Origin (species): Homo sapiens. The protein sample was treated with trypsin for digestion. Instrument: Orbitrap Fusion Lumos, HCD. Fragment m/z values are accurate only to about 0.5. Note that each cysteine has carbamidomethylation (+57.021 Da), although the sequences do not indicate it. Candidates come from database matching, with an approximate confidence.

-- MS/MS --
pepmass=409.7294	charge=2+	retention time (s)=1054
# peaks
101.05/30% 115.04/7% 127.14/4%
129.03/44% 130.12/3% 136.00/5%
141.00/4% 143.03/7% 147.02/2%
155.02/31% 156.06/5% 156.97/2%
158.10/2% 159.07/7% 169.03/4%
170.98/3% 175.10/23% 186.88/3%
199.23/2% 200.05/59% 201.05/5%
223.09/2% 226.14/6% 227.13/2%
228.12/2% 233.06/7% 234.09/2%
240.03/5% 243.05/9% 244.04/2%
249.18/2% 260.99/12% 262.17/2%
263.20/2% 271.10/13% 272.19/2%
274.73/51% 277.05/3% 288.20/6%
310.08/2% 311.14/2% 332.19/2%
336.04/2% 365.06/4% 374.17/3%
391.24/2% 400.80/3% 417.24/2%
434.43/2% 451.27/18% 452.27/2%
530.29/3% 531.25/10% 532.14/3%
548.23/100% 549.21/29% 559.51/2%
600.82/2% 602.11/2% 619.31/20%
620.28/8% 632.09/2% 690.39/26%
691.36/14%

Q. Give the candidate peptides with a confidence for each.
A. GAAAPYLR (prob. 99%)

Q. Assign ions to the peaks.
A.
| m/z | ion |
|---|---|
| 175.10 | y1 |
| 288.20 | y2 |
| 451.27 | y3 |
| 548.23 | y4 |
| 274.73 | y4++ |
| 619.31 | y5 |
| 690.39 | y6 |
| 129.03 | b2 |
| 200.05 | b3 |
| 271.10 | b4 |
| 531.25 | b6 |
| 158.10 | y1-NH3 |
| 530.29 | y4-H2O |
| 101.05 | a2 |
| 136.00 | imm(Y) |
| 452.27 | y3 isotope |
| 532.14 | b6 isotope |
| 549.21 | y4 isotope |
| 620.28 | y5 isotope |
| 691.36 | y6 isotope |

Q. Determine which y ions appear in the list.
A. y1, y2, y3, y4, y5 and y6.